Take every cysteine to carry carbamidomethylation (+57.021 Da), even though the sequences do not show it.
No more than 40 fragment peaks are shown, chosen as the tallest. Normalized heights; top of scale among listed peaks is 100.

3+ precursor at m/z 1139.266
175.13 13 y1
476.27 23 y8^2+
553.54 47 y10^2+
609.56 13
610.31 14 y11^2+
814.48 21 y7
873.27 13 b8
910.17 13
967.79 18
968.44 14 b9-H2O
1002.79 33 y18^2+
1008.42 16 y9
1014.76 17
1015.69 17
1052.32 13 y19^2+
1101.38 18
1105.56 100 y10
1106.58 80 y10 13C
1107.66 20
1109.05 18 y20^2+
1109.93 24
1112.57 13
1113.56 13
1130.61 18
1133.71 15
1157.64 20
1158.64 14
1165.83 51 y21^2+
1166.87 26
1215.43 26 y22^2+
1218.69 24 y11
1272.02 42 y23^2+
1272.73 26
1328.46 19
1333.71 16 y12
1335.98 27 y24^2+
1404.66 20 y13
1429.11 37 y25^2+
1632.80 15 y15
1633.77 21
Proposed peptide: GLSDGEWQLVLNVWGKVEADIPGHGQEVLIR at M+1
Certainty: good
Also possible: none close
Formula: C154H240N42O46
Calculated mass: 3413.7732 Da
Bonds covered: 17 of 30
Order taken from the database: G1-E6, W14-K16, V17-E18, G25-I30

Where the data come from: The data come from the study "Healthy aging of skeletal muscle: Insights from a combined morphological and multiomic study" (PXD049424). Sample organism: Homo sapiens. The sample: material: skeletal muscle biopsy; clinical group: healthy (no neuromuscular disorder); extract: whole tissue protein lysate, tryptic digest. Cleaved with trypsin. Mass spectrometer: Orbitrap Fusion Lumos. Fragmentation method: HCD. Expect fragment mass errors of up to 0.5 m/z.